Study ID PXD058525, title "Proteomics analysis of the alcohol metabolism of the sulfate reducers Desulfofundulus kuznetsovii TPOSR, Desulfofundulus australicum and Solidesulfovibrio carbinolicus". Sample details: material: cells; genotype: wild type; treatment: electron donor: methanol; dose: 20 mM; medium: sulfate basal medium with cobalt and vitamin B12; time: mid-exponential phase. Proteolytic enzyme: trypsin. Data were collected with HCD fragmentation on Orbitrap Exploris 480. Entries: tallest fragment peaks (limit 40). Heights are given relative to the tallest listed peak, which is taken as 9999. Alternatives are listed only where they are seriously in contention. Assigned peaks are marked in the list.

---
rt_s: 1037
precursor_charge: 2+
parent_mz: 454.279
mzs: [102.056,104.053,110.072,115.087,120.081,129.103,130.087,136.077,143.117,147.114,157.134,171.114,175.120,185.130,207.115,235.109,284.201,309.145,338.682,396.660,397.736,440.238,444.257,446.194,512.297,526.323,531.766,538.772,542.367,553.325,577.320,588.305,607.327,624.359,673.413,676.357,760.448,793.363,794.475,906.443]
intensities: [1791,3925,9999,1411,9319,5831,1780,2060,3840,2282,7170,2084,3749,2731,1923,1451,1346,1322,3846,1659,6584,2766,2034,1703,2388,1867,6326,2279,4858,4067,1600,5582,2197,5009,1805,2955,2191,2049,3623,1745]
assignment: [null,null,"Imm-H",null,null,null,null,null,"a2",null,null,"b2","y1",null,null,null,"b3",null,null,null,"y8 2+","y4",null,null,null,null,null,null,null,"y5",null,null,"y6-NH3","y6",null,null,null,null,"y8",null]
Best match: LGLALAHGR
Confidence: 0.99
Runners-up: none
Modifications: none
Formula: C40H70N14O10
Calculated monoisotopic mass: 906.5399 Da
Protein match: Lauroyl acyltransferase (C3Y92_18880, A0A4P6HSS1)
Position in protein: 111-119